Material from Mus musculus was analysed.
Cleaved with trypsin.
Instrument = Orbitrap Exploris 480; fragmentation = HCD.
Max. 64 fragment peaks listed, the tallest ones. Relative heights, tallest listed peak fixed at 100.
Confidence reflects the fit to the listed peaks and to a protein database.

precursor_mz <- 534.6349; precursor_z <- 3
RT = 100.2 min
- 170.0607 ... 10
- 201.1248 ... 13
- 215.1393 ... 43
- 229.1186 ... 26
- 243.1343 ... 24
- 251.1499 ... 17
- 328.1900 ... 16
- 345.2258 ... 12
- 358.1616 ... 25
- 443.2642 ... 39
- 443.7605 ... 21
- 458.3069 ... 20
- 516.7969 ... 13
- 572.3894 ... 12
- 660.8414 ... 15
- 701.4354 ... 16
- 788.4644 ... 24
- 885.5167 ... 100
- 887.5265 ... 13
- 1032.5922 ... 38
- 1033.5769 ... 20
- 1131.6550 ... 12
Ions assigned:
885.5167  y8
215.1393  a2
443.2642  y8++
1032.5922  y9
229.1186  internal-DL
358.1616  b3
243.1343  b2
788.4644  y7
701.4354  y6
328.1900  internal-DLV
516.7969  y9++
201.1248  internal-DL-CO
572.3894  y5
1131.6550  y10
Potential peptides: {"LEDLVFPSEIVGKR": 0.99}
Modified residues: none; Elemental formula: C73H120N18O22; Calculated monoisotopic mass: 1600.8825 Da; Matched intensity: 76%; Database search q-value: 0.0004; Organism: Mus musculus; Stretches of unproven order: L1-E2, I10-R14